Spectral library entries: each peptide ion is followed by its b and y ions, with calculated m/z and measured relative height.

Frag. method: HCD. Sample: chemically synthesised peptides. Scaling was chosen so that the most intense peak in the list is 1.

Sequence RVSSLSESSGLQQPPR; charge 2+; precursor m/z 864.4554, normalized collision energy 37
	1571.802:0.484 = y15
	1472.734:0.733 = y14
	1385.702:0.207 = y13
	1359.686:0.859 = b13
	1298.670:0.280 = y12
	1231.628:0.984 = b12
	1185.586:0.549 = y11
	1103.569:0.667 = b11
	1098.554:0.263 = y10
	990.485:0.622 = b10
	969.511:0.890 = y9
	933.464:0.238 = b9
	882.479:0.306 = y8
	846.432:0.289 = b8
	795.447:0.230 = y7
	759.400:0.478 = b7
	728.873:0.108 = b14^2
	680.347:0.130 = b13^2
	630.357:0.109 = b6
	497.283:0.234 = y4
	430.241:0.115 = b4
	369.224:1.000 = y3
	272.172:0.101 = y2
	175.119:0.532 = y1

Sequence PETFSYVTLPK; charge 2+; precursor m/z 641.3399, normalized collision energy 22
	1184.620:0.173 = y10
	1055.577:0.893 = y9
	1038.514:0.130 = b9
	954.529:0.267 = y8
	925.430:0.073 = b8
	824.383:0.074 = b7
	807.461:0.345 = y7
	725.314:0.099 = b6
	720.429:0.139 = y6
	562.251:0.068 = b5
	557.366:0.110 = y5
	475.219:0.151 = b4
	458.297:0.138 = y4
	357.250:0.108 = y3
	328.150:0.321 = b3
	244.166:0.735 = y2
	227.103:1.000 = b2
	147.113:0.093 = y1

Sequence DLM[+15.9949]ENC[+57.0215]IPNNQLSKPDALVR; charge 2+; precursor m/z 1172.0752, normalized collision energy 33
	1451.797:1.000 = y13
	1354.744:0.042 = y12
	1126.658:0.037 = y10
	998.599:0.151 = y9
	919.981:0.035 = y16^2
	885.515:0.202 = y8
	798.483:0.146 = y7
	779.270:0.272 = b6
	726.402:0.285 = y13^2
	670.388:0.705 = y6
	619.239:0.145 = b5
	505.196:0.043 = b4
	458.309:0.350 = y4
	387.271:0.037 = y3
	376.154:0.142 = b3
	229.118:0.034 = b2
	175.119:0.119 = y1

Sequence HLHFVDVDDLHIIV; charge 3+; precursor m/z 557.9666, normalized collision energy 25
	1038.547:0.402 = y9
	824.451:0.353 = y7
	777.907:0.263 = b13^2
	749.373:0.641 = b6
	721.365:0.541 = b12^2
	664.823:1.000 = b11^2
	596.293:0.220 = b10^2
	539.751:0.349 = b9^2
	535.278:0.368 = b4
	482.238:0.299 = b8^2
	424.724:0.274 = b7^2
	388.209:0.264 = b3
	375.190:0.972 = b6^2
	317.677:0.492 = b5^2
	268.142:0.316 = b4^2
	251.150:0.257 = b2
	231.170:0.317 = y2
	118.086:0.089 = y1

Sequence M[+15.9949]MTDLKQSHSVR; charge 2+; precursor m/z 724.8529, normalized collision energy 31
	1170.623:0.513 = y10
	1069.575:0.372 = y9
	954.548:0.498 = y8
	841.464:0.672 = y7
	713.369:1.000 = y6
	651.335:0.152 = y11^2
	585.815:0.614 = y10^2
	585.310:0.547 = y5
	535.291:0.135 = y9^2
	498.278:0.193 = y4
	495.158:0.401 = b4
	477.778:0.204 = y8^2
	421.236:0.086 = y7^2
	380.131:0.180 = b3
	361.219:0.169 = y3
	279.083:0.358 = b2
	274.187:0.089 = y2
	175.119:0.359 = y1

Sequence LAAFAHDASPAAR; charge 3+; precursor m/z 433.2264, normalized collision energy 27
	1042.506:0.009 = y10
	895.438:0.068 = y9
	884.426:0.009 = b9
	824.401:0.130 = y8
	797.394:0.012 = b8
	687.342:0.300 = y7
	592.794:0.917 = y12^2
	572.315:0.182 = y6
	557.275:1.000 = y11^2
	526.762:0.011 = b11^2
	521.757:0.223 = y10^2
	501.278:0.085 = y5
	448.223:0.280 = y9^2
	414.246:0.146 = y4
	412.704:0.427 = y8^2
	363.682:0.008 = b7^2
	317.193:0.018 = y3
	256.166:0.031 = b3
	246.156:0.013 = y2
	207.627:0.048 = y4^2
	185.128:0.266 = b2
	175.119:0.042 = y1

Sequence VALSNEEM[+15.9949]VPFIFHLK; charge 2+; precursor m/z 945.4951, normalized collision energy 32
	1606.793:0.095 = y13
	1519.761:0.086 = y12
	1276.676:0.127 = y10
	1147.633:0.103 = y9
	1000.598:0.175 = y8
	901.529:1.000 = y7
	804.477:0.072 = y6
	657.408:0.110 = y5
	544.324:0.288 = y4
	397.256:0.277 = y3
	284.197:0.105 = b3
	260.197:0.104 = y2
	171.113:0.651 = b2
	147.113:0.086 = y1

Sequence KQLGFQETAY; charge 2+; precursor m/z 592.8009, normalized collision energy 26
	1003.521:0.999 = b9
	932.484:0.632 = b8
	928.441:0.038 = y8
	831.436:0.362 = b7
	815.357:0.016 = y7
	702.393:0.232 = b6
	611.267:0.065 = y5
	574.335:0.243 = b5
	502.264:0.122 = b9^2
	483.209:0.048 = y4
	466.745:0.246 = b8^2
	427.266:0.054 = b4
	416.222:0.089 = b7^2
	370.245:0.195 = b3
	354.166:0.095 = y3
	351.700:0.057 = b6^2
	257.161:0.043 = b2
	253.118:0.530 = y2
	182.081:1.000 = y1

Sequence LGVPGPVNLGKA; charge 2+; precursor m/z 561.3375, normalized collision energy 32
	1008.584:0.018 = y11
	951.562:0.007 = y10
	852.494:0.797 = y9
	755.441:0.216 = y8
	734.420:0.006 = b8
	698.420:0.145 = y7
	601.367:0.016 = y6
	502.298:0.091 = y5
	476.285:0.030 = y10^2
	426.751:1.000 = y9^2
	424.255:0.020 = b5
	388.255:0.028 = y4
	378.224:0.018 = y8^2
	367.234:0.008 = b4
	349.713:0.124 = y7^2
	275.171:0.052 = y3
	270.181:0.066 = b3
	218.150:0.032 = y2
	171.113:0.139 = b2

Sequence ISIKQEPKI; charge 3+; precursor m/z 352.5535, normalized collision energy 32
	742.446:0.794 = y6
	614.351:0.182 = y5
	486.292:0.096 = y4
	471.785:0.146 = y8^2
	462.779:0.025 = b8^2
	428.269:0.060 = y7^2
	371.727:0.253 = y6^2
	357.250:1.000 = y3
	260.197:0.401 = y2
	201.123:0.265 = b2
	132.102:0.185 = y1

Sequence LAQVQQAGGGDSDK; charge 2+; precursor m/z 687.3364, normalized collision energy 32
	1260.582:0.039 = y13
	1189.544:0.089 = y12
	1061.486:0.512 = y11
	962.417:0.535 = y10
	834.359:0.374 = y9
	739.410:0.037 = b7
	706.300:0.618 = y8
	668.373:0.046 = b6
	635.263:0.646 = y7
	630.794:0.051 = y13^2
	595.276:0.121 = y12^2
	578.242:0.177 = y6
	540.314:0.095 = b5
	531.247:0.029 = y11^2
	521.220:0.083 = y5
	481.712:0.034 = y10^2
	464.199:0.051 = y4
	417.683:0.007 = y9^2
	412.255:0.217 = b4
	349.172:0.149 = y3
	313.187:1.000 = b3
	262.140:0.048 = y2
	185.128:0.249 = b2
	147.113:0.057 = y1